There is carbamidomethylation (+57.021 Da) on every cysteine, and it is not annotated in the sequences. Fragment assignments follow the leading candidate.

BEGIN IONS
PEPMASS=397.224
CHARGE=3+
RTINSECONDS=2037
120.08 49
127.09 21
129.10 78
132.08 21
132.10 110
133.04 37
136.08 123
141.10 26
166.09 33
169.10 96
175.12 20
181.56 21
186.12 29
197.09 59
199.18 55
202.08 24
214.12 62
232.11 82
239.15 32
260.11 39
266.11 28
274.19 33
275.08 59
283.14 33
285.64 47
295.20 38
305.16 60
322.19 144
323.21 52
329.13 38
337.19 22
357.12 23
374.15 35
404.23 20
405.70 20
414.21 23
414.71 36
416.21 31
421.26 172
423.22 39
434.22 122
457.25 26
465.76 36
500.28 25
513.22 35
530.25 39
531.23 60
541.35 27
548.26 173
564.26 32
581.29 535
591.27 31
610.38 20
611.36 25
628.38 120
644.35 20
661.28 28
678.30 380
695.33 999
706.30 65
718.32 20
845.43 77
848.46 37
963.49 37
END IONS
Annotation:
imm Y 136.08
y5 628.38
y1-18 129.10
a2 199.18
y8 963.49
y7 848.46
y5-17 611.36
y5-18 610.38
Sequences that fit:
#1 LIDGYPREVK 60%
#2 something unlisted 40%
Measured neutral mass: 1188.650 Da

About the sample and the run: Organism: Homo sapiens. Sarkosyl-insoluble, pronase-treated TDP-43 filaments dissolved in HFIP, reduced, alkylated, chymotrypsin-digested, STAGE-tip fractionated; nanoLC C18 (HSS T3) on Orbitrap Eclipse, DDA HCD MS2. Proteins were subjected to digestion with chymotrypsin. MS2 spectra: HCD, acquired on Orbitrap Eclipse.